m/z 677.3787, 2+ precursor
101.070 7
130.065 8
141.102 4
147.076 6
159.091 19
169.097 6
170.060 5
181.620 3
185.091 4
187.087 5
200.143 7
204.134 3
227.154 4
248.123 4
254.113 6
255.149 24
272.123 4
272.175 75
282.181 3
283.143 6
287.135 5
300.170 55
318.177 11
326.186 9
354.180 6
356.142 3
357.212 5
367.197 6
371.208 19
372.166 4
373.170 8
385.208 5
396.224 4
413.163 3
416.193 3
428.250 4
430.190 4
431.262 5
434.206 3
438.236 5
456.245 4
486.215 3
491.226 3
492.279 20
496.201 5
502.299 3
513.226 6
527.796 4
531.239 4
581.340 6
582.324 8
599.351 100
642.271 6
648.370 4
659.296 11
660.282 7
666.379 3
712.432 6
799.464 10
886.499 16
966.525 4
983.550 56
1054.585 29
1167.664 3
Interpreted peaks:
204.134 → y2 +GK
318.177 → y3 +N
431.262 → y4 +I
502.299 → y5 +A
599.351 → y6 +P
712.432 → y7 +I
799.464 → y8 +S
886.499 → y9 +S
983.550 → y10 +P
492.279 → y10(2+)
1054.585 → y11 +A
527.796 → y11(2+)
1167.664 → y12 +L
300.170 → b2 +WL
371.208 → b3 +A
582.324 → y6-NH3
966.525 → y10-NH3
272.175 → a2
141.102 → AP-CO internal
169.097 → AP internal
185.091 → PS internal
254.113 → PSS-H2O internal
272.123 → PSS internal
282.181 → LAP internal
385.208 → PSSI internal
396.224 → PAIN internal
159.091 → Imm-W
Possible sequences:
1. WLAPSSIPAINGK [secure]
Formula: C63H100N16O17 | Calculated mass: 1352.7452 Da | Peptide ends: one end was not made by the enzyme | Residues whose order the peaks leave open: G12-K13

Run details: The biological source of the sample is Arabidopsis thaliana. Experimental condition: genotype: DCS3 overexpression (HA tag); treatment: immunoprecipitation bait DCS3 (HA tag). Digestion of the proteins employed trypsin. Instrument: Orbitrap Fusion; fragmentation: HCD.